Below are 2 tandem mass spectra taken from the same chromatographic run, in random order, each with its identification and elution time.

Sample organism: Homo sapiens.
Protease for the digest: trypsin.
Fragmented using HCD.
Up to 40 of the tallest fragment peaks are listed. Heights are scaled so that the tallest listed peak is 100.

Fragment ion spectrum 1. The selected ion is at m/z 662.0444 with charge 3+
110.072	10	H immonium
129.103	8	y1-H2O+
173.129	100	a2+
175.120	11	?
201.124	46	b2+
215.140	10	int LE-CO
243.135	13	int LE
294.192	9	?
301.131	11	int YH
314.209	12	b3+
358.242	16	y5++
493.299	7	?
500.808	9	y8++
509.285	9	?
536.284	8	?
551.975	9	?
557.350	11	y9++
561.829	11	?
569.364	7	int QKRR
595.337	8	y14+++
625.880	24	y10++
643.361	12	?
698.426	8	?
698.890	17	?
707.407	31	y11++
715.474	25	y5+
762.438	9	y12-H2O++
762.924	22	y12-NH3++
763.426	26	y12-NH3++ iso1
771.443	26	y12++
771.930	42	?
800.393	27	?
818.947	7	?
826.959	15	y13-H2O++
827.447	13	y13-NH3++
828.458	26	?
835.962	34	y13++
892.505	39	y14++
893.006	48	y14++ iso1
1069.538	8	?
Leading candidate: SLLEQYHLGLDQKRRK (high)
RT: 36.3 min

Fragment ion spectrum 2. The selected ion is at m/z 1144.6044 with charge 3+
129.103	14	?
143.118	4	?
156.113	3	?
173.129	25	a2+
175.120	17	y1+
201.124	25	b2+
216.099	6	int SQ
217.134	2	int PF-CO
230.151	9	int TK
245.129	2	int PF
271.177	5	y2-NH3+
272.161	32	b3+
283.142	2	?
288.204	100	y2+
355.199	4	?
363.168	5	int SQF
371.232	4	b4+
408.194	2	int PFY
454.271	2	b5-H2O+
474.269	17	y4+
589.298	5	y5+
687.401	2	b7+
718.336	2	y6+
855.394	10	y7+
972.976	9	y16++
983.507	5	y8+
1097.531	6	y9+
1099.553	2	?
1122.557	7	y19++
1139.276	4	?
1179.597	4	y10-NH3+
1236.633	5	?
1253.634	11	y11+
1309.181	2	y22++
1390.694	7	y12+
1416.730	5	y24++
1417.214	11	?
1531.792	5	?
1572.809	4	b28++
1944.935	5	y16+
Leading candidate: TVAVTKSQFLINGKPFYFHGVNKHEDADIR (high)
RT: 41.6 min